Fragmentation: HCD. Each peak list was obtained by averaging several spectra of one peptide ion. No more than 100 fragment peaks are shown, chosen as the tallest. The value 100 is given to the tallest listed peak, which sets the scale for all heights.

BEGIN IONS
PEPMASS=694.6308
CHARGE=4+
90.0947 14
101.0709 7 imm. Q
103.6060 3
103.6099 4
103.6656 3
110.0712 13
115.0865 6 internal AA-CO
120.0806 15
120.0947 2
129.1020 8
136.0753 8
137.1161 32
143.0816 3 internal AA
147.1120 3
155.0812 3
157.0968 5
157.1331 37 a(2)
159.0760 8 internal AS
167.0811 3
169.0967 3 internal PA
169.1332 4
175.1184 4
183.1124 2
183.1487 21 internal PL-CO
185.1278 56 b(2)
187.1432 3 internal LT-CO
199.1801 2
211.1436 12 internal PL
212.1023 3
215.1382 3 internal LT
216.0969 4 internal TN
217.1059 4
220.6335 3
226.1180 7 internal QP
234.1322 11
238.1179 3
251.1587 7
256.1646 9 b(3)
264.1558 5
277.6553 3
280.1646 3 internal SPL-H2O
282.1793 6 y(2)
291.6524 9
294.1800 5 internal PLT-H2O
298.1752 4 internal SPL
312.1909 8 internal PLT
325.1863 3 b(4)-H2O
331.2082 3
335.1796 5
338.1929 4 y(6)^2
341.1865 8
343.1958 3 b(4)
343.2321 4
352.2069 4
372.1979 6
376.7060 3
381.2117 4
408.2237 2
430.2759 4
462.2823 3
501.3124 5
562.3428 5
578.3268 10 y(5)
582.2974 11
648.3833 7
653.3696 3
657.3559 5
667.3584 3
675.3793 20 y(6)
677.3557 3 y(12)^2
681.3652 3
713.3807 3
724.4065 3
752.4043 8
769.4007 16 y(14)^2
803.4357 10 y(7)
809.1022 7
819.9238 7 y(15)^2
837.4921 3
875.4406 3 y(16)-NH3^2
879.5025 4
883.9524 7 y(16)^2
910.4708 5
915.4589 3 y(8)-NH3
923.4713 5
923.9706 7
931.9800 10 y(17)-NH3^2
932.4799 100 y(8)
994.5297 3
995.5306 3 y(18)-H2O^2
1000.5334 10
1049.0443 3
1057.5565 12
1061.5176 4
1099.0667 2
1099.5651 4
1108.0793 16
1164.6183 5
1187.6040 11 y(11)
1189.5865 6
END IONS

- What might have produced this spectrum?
  LAASPLTNKLQTPSR(+10)PASEQPPAQPR(+10) [almost certain]